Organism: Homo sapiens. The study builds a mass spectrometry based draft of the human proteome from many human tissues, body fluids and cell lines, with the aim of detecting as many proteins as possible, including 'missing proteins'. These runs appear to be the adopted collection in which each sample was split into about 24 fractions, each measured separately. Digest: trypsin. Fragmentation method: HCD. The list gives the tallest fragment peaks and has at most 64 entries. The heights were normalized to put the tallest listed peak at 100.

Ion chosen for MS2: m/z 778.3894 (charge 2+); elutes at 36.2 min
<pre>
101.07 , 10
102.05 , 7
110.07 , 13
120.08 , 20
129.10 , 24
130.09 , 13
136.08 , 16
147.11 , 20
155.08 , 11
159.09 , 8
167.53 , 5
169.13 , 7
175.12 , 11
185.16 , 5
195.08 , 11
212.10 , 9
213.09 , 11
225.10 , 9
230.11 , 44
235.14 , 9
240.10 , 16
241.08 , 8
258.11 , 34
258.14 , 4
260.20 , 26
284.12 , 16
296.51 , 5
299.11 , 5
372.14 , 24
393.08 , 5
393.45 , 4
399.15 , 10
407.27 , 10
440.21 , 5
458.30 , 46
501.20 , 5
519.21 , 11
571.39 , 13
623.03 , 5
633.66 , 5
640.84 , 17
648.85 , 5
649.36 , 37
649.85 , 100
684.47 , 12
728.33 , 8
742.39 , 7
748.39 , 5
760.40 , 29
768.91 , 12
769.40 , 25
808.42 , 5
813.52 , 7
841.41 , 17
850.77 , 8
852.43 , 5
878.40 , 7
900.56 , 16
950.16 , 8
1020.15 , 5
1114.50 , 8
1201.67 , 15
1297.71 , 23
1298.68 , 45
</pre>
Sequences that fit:
  QEPGEN(deam)SEILPTLK, probability 0.65
  QEPGENSEILPTLK picked at isotope +1, probability 0.20
Species: Homo sapiens | Measured neutral mass: 1554.764 Da
Labelled peaks (best match): y12(2+) at 649.85; y4 at 458.30; y12 at 1298.68; a2 at 230.11; b2 at 258.11; y2 at 260.20; precursor-H2O(2+) at 769.40; y1-H2O at 129.10; y1 at 147.11; y12-H2O(2+) at 640.84; y8 at 900.56; int. EPG at 284.12; b2-H2O at 240.10; y5 at 571.39; y1-NH3 at 130.09; y6 at 684.47; int. PG at 155.08; int. PGEN(deam) at 399.15; a1 at 101.07; b2-NH3 at 241.08; imm. E at 102.05; y7 at 813.52